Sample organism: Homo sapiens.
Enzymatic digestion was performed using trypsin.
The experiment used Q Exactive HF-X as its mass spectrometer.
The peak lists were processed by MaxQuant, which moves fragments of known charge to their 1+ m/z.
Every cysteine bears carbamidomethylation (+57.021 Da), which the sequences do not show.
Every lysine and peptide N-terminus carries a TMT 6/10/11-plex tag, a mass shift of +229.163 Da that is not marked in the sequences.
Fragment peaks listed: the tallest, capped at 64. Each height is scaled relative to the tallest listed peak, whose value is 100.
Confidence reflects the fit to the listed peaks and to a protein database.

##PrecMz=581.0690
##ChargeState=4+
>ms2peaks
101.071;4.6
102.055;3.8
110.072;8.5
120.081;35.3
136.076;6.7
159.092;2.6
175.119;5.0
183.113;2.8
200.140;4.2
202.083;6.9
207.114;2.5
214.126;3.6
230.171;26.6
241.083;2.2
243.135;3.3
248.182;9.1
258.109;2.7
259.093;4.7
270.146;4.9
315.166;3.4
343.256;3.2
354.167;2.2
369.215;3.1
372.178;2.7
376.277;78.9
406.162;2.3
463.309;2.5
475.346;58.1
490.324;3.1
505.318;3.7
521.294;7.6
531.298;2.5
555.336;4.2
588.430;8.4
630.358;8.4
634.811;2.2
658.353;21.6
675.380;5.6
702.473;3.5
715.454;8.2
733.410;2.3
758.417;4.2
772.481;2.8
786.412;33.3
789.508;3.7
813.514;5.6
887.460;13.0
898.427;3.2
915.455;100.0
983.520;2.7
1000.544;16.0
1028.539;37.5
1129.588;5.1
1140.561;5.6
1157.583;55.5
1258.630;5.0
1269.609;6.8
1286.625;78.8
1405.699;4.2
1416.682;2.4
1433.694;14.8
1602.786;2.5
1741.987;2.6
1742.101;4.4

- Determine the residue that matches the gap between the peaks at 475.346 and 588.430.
  The spacing of 113.084 matches leucine or isoleucine (L/I), whose residue mass is 113.084.

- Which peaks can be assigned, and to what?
  376.277 -> y1, 475.346 -> y2, 588.430 -> y3, 702.473 -> y4, 789.508 -> y5, 521.294 -> b2, 658.353 -> b3, 786.412 -> b4, 915.455 -> b5, 1028.539 -> b6, 1157.583 -> b7, 1286.625 -> b8, 1433.694 -> b9, 772.481 -> y5-NH3, 898.427 -> b5-NH3, 1140.561 -> b7-NH3, 1269.609 -> b8-NH3, 634.811 -> b8-H2O++, 630.358 -> a3, 758.417 -> a4, 887.460 -> a5, 1000.544 -> a6, 1129.588 -> a7, 1258.630 -> a8, 1405.699 -> a9, 202.083 -> SN internal, 241.083 -> EE-H2O internal, 243.135 -> EI internal, 258.109 -> QE internal, 259.093 -> EE internal, 315.166 -> SNL internal, 354.167 -> EIE-H2O internal, 372.178 -> EIE internal, 406.162 -> EEF internal, 101.071 -> imm(Q), 102.055 -> imm(E), 110.072 -> imm(H), 120.081 -> imm(F), 136.076 -> imm(Y), 230.171 -> whole tag

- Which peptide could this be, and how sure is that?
  QYHQEIEEFVSNLVK
Assignment confidence: secure, 99%